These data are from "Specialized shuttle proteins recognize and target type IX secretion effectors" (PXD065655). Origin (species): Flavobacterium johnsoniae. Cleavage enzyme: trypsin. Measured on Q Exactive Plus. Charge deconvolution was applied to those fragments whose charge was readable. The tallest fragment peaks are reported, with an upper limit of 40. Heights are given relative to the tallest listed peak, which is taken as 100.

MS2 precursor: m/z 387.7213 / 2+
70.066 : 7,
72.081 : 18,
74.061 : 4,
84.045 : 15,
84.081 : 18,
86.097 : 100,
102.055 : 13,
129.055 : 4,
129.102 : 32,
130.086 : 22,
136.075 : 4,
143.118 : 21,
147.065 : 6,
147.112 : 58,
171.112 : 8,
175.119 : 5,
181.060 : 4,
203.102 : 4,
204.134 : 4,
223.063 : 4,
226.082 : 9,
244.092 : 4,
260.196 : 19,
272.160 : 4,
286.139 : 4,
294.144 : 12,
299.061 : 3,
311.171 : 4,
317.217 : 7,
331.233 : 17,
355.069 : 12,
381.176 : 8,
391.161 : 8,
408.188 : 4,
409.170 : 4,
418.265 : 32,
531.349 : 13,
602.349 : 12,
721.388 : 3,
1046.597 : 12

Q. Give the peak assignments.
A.
immonium E-H2O	84.045
immonium K-NH3	84.081
immonium L/I	86.097
a1	102.055
y1-H2O	129.102
y1-NH3	130.086
y1	147.112
b2-H2O	226.082
b2	244.092
y2	260.196
int(LSA)	272.160
y3	331.233
y4	418.265
y5	531.349

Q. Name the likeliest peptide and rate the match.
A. ENLSALK
Match confidence: 99%
Alternatives: -

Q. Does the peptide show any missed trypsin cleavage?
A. No missed sites.

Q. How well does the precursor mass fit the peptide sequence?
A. Error in ppm: -0.3 (calculated m/z 387.7214).